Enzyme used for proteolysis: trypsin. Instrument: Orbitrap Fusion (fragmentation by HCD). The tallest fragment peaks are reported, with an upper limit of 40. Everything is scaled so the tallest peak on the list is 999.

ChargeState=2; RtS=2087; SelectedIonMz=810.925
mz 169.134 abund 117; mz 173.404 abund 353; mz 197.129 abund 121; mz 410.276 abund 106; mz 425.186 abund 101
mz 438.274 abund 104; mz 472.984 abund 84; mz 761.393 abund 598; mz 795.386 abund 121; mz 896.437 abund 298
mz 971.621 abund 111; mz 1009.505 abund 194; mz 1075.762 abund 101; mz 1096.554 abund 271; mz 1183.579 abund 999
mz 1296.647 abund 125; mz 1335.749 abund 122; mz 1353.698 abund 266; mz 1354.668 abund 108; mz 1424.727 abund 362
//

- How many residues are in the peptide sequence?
  Residues: 16.

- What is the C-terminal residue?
  That is arginine (R).

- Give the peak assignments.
  795.386 -> y7, 896.437 -> y8 +T, 1009.505 -> y9 +L, 1096.554 -> y10 +S, 1183.579 -> y11 +S, 1296.647 -> y12 +I, 1353.698 -> y13 +G, 1424.727 -> y14 +A, 761.393 -> y15^2 +P, 197.129 -> b2 +VP, 438.274 -> b5 +AGI, 169.134 -> a2, 410.276 -> a5

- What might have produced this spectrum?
  VPAGISSLTMAYSAPR (99%)